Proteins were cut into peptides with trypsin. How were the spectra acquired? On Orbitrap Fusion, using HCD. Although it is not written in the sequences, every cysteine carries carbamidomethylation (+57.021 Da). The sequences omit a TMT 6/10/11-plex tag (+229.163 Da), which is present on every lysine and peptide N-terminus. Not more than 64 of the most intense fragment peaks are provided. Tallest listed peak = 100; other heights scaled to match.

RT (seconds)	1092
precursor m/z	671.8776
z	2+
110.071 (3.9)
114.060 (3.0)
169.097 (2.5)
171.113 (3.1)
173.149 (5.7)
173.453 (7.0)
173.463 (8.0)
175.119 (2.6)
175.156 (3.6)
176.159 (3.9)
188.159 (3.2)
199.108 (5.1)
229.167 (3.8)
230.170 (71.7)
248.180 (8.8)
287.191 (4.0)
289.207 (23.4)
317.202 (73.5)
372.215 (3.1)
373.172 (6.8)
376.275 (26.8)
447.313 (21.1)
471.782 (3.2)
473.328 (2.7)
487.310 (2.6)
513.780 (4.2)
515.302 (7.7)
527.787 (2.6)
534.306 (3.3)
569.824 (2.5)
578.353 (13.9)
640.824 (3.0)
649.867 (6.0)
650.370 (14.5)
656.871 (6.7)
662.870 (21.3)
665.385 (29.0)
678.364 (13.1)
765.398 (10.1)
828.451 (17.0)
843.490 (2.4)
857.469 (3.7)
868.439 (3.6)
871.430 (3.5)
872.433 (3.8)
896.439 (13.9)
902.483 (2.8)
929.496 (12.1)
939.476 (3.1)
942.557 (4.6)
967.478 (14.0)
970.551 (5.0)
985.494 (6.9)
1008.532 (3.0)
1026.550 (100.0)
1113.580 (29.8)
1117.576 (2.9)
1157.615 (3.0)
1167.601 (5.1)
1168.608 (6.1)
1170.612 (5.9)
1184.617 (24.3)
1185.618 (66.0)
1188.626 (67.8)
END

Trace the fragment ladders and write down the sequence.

Precursor m/z 671.8776 at 2+ works out to 1341.741 Da neutral mass.

y ladder from the C-terminus, baseline water + proton = 19.018:
y1 376.275: +357.257 = K(+229.16)
y2 447.313: +71.038 = A
y3 578.353: +131.040 = M
y4 665.385: +87.032 = S
y5 828.451: +163.066 = Y
y6 929.496: +101.045 = T
y7 1026.550: +97.054 = P
What remains between the final y ion and the whole peptide (MH+)? 316.20 = S with the terminal +229.16

The b ions, taken from the N-terminus, build up from a proton (1.007):
b1 317.202: +316.195 = S with the terminal +229.16
b3 515.302: +198.100 = a gap that fits P + T (order open)
b4 678.364: +163.062 = Y
b5 765.398: +87.034 = S
b6 896.439: +131.041 = M
b7 967.478: +71.039 = A
The gap from the last b ion to the whole peptide (MH+, less water) is 357.26, which corresponds to K(+229.16)

Matched peptide: SPTYSMAK. Calculated mass: 1341.737 Da.

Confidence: 0.99
Peak assignments:
y1 376.275
y2 447.313
y3 578.353
y4 665.385
y5 828.451
y6 929.496
y7 1026.550
y7^2 513.780
b1 317.202
b3 515.302
b4 678.364
b5 765.398
b6 896.439
b7 967.478
y7-H2O 1008.532
a1 289.207
a3 487.310
a4 650.370
a6 868.439
a7 939.476
parent-H2O^2 662.870
int(PT-CO) 171.113
int(PT) 199.108
whole tag 230.170